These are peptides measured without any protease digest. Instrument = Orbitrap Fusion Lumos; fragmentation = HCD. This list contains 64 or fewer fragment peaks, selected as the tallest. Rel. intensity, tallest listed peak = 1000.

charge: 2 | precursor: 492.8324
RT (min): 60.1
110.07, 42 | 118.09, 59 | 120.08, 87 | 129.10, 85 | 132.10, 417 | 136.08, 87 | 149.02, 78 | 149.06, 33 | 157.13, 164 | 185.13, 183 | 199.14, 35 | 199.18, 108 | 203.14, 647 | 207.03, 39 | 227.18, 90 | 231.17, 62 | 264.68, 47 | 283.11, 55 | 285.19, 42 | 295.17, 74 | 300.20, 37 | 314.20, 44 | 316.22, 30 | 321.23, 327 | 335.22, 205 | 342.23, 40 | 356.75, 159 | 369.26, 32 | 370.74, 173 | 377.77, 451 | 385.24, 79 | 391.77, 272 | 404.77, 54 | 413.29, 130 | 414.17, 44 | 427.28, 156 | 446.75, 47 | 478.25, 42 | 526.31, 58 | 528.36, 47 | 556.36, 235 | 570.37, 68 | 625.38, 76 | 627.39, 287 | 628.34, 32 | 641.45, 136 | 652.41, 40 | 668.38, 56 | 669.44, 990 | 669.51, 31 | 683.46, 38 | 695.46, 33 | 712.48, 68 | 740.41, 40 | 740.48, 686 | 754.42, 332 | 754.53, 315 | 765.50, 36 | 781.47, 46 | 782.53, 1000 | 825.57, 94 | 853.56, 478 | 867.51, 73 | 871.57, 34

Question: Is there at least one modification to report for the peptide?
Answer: Nope.

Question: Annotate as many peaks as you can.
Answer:
y(1) 132.10
y(2) 203.14
y(3) 316.22
b(5) 556.36
b(6) 669.44
b(6)²⁺ 335.22
b(7) 782.53
b(7)²⁺ 391.77
b(8) 853.56
b(8)²⁺ 427.28
y(2)-H2O 185.13
b(6)-NH3 652.41
b(7)-NH3 765.50
a(5) 528.36
a(6) 641.45
a(7) 754.53
a(8) 825.57
internal LL-CO 199.18
internal LL 227.18

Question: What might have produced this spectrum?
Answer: KRTAVLLAL (99%)

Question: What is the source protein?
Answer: ATP-binding cassette sub-family D member 1 (ABCD1, P33897), residues 16 to 24.

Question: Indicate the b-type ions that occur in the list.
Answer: b5, b6, b7 and b8.